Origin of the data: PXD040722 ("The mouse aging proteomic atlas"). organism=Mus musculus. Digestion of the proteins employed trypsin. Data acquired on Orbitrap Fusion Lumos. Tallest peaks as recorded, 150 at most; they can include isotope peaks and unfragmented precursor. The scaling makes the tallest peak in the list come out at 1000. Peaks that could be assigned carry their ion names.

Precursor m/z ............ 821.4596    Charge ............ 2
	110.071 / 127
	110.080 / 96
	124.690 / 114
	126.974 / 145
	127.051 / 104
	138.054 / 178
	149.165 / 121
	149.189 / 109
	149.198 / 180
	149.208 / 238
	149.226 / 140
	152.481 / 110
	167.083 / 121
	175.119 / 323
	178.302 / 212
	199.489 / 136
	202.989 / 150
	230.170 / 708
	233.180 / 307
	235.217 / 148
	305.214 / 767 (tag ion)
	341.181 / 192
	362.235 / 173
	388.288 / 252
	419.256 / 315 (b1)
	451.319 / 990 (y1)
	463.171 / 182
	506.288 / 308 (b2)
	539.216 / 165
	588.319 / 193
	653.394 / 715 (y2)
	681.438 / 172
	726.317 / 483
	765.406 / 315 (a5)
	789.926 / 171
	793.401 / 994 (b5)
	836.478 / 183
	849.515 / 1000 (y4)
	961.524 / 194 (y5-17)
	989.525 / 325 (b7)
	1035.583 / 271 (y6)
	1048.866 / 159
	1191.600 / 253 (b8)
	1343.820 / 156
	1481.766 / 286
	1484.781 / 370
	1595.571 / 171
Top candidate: [+304.2071]-NSTGEPVW[+15.9949]K[+304.2071]
Probability: 90%
Modifications: a TMTpro tag on the N-terminus, oxidation on W8 and a TMTpro tag on K9
Elemental formula: C61[13C]14H118N14[15N]4O22
Calculated monoisotopic mass: 1640.9019 Da
Error: +1.7 ppm
Cleavages seen: 6 of 8
From protein: Sec1 family domain-containing protein 1 (Scfd1, Q8BRF7)
Position in protein: 33-41
Species: Mus musculus
Precursor neutral mass: 1640.905 Da
Residues the ladder does not order: G4-E5, P6-V7